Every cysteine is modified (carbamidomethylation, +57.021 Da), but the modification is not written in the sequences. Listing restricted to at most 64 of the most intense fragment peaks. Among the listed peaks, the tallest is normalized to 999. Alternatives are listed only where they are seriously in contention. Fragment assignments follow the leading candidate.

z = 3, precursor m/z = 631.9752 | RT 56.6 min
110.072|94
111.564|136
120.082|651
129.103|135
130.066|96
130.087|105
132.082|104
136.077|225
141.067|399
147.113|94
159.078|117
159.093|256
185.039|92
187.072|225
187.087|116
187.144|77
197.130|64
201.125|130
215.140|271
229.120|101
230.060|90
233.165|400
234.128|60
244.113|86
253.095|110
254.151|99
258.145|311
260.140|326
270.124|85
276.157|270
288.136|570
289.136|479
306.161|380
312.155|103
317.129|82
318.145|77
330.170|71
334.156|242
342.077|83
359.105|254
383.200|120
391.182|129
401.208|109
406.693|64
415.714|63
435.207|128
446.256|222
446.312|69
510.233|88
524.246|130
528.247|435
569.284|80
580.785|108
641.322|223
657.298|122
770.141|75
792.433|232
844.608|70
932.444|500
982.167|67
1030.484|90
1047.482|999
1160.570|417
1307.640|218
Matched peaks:
| m/z | ion |
|---|---|
| 147.11 | y1 |
| 276.16 | y2 |
| 391.18 | y3 |
| 528.25 | y4 |
| 641.32 | y5 |
| 932.44 | y8 |
| 1047.48 | y9 |
| 524.25 | y9^2+ |
| 1160.57 | y10 |
| 580.79 | y10^2+ |
| 1307.64 | y11 |
| 187.07 | b2 |
| 401.21 | b4 |
| 129.10 | y1-H2O |
| 130.09 | y1-NH3 |
| 258.15 | y2-H2O |
| 130.07 | y2-NH3^2+ |
| 187.09 | y3-H2O^2+ |
| 510.23 | y4-H2O |
| 312.16 | y5-H2O^2+ |
| 383.20 | b4-H2O |
| 159.08 | a2 |
| 187.14 | IT-CO internal |
| 197.13 | IT-H2O internal |
| 201.13 | N[Deamidated]I-CO internal |
| 215.14 | IT internal |
| 229.12 | N[Deamidated]I internal |
| 253.10 | HD internal |
| 260.14 | TW-CO internal |
| 270.12 | TW-H2O internal |
| 288.14 | TW internal |
| 306.16 | WF-CO internal |
| 330.17 | N[Deamidated]IT internal |
| 334.16 | WF internal |
| 435.21 | TWF internal |
| 110.07 | imm. H |
| 120.08 | imm. F |
| 159.09 | imm. W |
Suggested sequence: AN[Deamidated]ITWFIDGSFLHDEK (confidence 0.99)
Modifications: deamidation on N2
Formula: C88H124N20O27
Intensity explained: 69%
Bonds covered: 11 of 15
Source protein: T-cell surface protein tactile (CD96, P40200)
Protein's organism: Homo sapiens
Order not fixed by the main ion series: A1-N2, I3-T4, G9-F11

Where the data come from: The material is from Homo sapiens. Peptides were generated by digestion with trypsin. Fragmentation | HCD.